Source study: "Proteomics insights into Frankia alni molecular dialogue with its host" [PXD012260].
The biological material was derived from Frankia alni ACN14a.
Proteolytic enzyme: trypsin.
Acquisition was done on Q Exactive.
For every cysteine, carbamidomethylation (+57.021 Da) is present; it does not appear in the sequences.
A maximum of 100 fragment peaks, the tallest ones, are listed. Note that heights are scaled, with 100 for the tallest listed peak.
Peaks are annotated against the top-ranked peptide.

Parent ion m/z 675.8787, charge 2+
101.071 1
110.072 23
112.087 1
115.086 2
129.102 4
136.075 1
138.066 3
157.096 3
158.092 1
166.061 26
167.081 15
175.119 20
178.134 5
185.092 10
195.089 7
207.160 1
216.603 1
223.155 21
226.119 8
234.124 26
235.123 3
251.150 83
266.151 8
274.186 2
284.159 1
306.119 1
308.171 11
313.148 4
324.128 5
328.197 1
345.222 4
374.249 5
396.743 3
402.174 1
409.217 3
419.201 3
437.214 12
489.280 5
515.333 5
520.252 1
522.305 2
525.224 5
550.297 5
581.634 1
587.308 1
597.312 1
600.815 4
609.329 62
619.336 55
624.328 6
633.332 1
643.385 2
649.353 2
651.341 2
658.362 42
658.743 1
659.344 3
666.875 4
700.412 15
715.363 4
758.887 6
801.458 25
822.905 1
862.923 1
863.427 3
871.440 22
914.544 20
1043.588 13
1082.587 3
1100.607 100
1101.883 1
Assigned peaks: [(175.119, "y1 +R"), (274.186, "y2 +V"), (345.222, "y3 +A"), (515.333, "y5 +GL"), (643.385, "y6 +Q"), (700.412, "y7 +G"), (801.458, "y8 +T"), (914.544, "y9 +L"), (1043.588, "y10 +E"), (1100.607, "y11 +G"), (619.336, "y12++ +H"), (251.150, "b2 +LH"), (308.171, "b3 +G"), (437.214, "b4 +E"), (550.297, "b5 +L"), (651.341, "b6 +T"), (158.092, "y1-NH3"), (328.197, "y3-NH3"), (1082.587, "y11-H2O"), (419.201, "b4-H2O"), (633.332, "b6-H2O"), (223.155, "a2"), (409.217, "a4"), (522.305, "a5"), (666.875, "precursor-H2O++"), (195.089, "internal-HG"), (306.119, "internal-HGE-H2O"), (324.128, "internal-HGE"), (101.071, "Q immonium"), (110.072, "H immonium"), (112.087, "R-NH3 immonium")]
Best candidate: LHGELTGQGLAVR
Match confidence: 0.99
Next best: nothing close
PTMs: none
Theoretical neutral mass: 1349.7415 Da
Share of listed intensity explained: 60%
Bond coverage: 11 of 12
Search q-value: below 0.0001
Protein match: ABC transporter ATP-binding subunit (FRAAL6619, Q0RBE4)
Residues: 233-245
Precursor neutral mass: 1349.743 Da
Order taken from the database: G9-L10